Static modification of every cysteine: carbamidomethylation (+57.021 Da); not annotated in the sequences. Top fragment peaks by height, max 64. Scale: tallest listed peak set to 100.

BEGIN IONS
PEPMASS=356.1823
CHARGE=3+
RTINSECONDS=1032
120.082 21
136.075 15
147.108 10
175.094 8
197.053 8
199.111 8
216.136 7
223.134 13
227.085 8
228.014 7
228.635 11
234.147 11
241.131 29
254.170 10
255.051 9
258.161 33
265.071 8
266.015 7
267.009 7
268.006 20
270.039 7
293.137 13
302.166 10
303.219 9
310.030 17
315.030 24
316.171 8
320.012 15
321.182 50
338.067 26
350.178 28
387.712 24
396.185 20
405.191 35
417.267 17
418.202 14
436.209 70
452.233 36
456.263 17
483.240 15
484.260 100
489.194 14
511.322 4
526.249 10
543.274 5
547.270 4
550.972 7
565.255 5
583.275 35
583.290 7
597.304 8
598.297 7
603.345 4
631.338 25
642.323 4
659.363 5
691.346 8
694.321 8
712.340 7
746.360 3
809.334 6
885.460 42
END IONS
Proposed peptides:
#1 TRPEFDSSK, 99%
Modifications: none; Molecular formula: C45H71N13O17; Calculated monoisotopic mass: 1065.5091 Da; Cleavages seen: 6 of 8; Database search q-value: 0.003
Peak annotations:
b(4): 484.260
y(4): 436.209
y(3): 321.182
y(7)++: 405.191
y(5): 583.275
b(2): 258.161
b(2)-NH3: 241.131
precursor-H2O+++: 350.178
b(5): 631.338
imm(F): 120.082
y(7)-H2O++: 396.185
a(4): 456.263
y(8)++: 483.240
y(4)-H2O: 418.202
y(2): 234.147
y(6)-H2O: 694.321
b(5)++: 316.171
y(2)-H2O: 216.136
y(5)-H2O: 565.255
b(6): 746.360

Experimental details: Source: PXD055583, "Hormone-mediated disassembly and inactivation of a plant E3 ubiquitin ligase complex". Species sampled: Arabidopsis thaliana. Protease: trypsin. Spectra were acquired on TripleTOF 5600.